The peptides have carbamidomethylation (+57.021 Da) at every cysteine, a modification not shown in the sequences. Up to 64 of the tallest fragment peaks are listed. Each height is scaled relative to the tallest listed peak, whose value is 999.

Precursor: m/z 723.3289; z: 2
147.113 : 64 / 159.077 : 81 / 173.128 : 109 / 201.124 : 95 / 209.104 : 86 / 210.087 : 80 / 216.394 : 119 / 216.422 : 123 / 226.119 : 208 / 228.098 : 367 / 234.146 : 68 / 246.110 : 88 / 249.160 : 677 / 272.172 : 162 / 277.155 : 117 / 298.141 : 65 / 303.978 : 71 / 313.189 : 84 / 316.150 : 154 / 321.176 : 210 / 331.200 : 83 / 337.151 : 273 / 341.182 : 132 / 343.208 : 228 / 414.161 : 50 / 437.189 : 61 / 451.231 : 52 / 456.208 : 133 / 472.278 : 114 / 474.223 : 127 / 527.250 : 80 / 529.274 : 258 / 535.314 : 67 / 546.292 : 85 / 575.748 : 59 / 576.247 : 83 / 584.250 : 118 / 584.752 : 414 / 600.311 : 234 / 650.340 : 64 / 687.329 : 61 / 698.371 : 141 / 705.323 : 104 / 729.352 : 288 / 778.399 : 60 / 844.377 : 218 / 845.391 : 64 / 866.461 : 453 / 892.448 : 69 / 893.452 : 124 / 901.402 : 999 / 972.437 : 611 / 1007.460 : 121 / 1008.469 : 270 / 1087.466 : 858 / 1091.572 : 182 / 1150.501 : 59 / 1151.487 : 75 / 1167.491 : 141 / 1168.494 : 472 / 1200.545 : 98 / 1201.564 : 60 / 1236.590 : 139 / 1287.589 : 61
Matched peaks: 272.172 -> y2+ +PR, 343.208 -> y3+ +A, 529.274 -> y5+ +GE, 600.311 -> y6+ +A, 729.352 -> y7+ +E, 844.377 -> y8+ +D, 901.402 -> y9+ +G, 972.437 -> y10+ +A, 1087.466 -> y11+ +D, 1200.545 -> y12+ +L, 1287.589 -> y13+ +S, 159.077 -> b2+ +AS, 246.110 -> b3+ +S, 474.223 -> b5+ +LD, 228.098 -> b3-H2O+, 341.182 -> b4-H2O+, 456.208 -> b5-H2O+, 527.250 -> b6-H2O+, 173.128 -> SL-CO internal, 201.124 -> SL internal, 298.141 -> EAP internal, 316.150 -> SLD internal
Potential peptides:
* ASSLDAGDEAGEAPR	99%
Molecular formula: C57H92N18O26
Monoisotopic mass: 1444.6430 Da
Cleavages seen: 11 of 14
From protein: Serine/threonine-protein phosphatase 4 regulatory subunit 1 (PPP4R1, A0AAA9RZ41)
Taxon: Bos taurus
Measured neutral mass: 1444.643 Da
Likely co-fragmented peptide: YICDNQDTISSK [z=2] - 147.113 -> y1+, 234.146 -> y2+, 277.155 -> b2+, 321.176 -> y3+, 437.189 -> b3+, 650.340 -> y6+, 778.399 -> y7+, 1007.460 -> y9+, 1167.491 -> y10+

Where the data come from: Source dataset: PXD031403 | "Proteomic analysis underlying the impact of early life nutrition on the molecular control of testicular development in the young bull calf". The sample was taken from Bos taurus. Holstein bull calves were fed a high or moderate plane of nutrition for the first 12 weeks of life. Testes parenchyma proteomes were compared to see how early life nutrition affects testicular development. Sample details: material: testes parenchyma. Digested with trypsin. Acquired on Q Exactive with HCD.